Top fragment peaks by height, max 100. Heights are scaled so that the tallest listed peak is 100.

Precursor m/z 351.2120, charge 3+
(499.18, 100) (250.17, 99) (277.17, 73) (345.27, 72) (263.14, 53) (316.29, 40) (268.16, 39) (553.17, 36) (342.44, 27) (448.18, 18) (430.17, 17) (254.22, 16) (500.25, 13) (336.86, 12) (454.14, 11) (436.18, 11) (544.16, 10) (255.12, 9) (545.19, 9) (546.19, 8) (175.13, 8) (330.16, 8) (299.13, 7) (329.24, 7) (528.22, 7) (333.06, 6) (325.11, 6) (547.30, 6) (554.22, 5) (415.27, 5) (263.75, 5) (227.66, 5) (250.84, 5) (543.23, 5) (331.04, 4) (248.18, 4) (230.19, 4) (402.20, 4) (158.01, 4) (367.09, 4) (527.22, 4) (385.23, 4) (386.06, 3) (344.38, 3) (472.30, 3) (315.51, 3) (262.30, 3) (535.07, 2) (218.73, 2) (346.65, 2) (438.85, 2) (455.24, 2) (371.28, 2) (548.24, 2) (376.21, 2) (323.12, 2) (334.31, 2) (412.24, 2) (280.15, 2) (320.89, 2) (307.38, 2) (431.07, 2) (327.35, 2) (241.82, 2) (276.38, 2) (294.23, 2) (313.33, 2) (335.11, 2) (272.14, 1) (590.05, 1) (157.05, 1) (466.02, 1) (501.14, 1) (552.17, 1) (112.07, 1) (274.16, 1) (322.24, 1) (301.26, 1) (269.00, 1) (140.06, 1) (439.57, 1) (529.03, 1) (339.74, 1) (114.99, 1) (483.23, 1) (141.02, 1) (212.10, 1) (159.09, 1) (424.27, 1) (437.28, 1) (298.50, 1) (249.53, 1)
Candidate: [+229.1629]-HSVPQVR [0.95]
Molecular formula: C43[13C]4H79N14[15N]O12
Calculated monoisotopic mass: 1050.6137 Da
Share of listed intensity explained: 52%
From protein: E3 ubiquitin-protein ligase listerin (Ltn1, Q6A009)
Organism: Mus musculus
Precursor neutral mass: 1050.614 Da
Ion assignments:
- 175.13: y1
- 250.17: y4++
- 277.17: b3++
- 345.27: p-H2O+++
- 367.09: b1
- 402.20: y3
- 430.17: b6-H2O++
- 436.18: b2-H2O
- 437.28: b2-H2O isotope
- 454.14: b2
- 455.24: b2 isotope
- 499.18: y4
- 500.25: y4 isotope
- 553.17: b3
- 554.22: b3 isotope

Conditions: Material from Mus musculus was analysed. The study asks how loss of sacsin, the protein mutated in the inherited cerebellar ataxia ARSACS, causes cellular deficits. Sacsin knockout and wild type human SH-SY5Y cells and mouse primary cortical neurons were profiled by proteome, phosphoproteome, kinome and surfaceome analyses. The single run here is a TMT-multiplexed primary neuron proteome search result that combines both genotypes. The sample was digested using trypsin. Ions fragmented via CID. Fragment m/z values are accurate only to about 0.5.